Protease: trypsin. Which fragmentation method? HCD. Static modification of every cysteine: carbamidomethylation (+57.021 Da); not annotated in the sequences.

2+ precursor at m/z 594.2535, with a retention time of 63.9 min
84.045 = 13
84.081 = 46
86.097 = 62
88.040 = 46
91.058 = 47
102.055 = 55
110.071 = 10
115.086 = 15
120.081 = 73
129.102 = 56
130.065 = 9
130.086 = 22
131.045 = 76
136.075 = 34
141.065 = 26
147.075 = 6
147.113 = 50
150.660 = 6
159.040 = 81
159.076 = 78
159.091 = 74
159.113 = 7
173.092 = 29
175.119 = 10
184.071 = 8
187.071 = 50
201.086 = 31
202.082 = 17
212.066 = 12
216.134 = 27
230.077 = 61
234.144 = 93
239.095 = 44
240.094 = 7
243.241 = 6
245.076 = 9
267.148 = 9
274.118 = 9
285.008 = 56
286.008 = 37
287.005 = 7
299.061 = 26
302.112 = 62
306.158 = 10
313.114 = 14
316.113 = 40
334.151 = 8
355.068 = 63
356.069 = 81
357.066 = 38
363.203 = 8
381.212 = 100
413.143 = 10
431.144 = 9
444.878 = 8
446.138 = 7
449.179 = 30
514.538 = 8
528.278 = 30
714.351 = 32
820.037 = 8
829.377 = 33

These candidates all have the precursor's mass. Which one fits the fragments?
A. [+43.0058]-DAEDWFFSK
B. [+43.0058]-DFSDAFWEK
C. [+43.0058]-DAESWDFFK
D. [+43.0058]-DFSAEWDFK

Answer: A
b and y ions that find a matching peak: 7 for A, 2 for B, 4 for C and 2 for D.

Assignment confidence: secure
Fragment assignments: 147.113 y(1), 234.144 y(2), 381.212 y(3), 528.278 y(4), 714.351 y(5), 159.040 b(1), 230.077 b(2), 129.102 y(1)-H2O, 130.086 y(1)-NH3, 216.134 y(2)-H2O, 363.203 y(3)-H2O, 212.066 b(2)-H2O, 131.045 a(1), 202.082 a(2), 316.113 int(AED), 449.179 int(DWF), 84.045 immonium E-H2O, 84.081 immonium K-NH3, 88.040 immonium D, 102.055 immonium E, 120.081 immonium F, 159.091 immonium W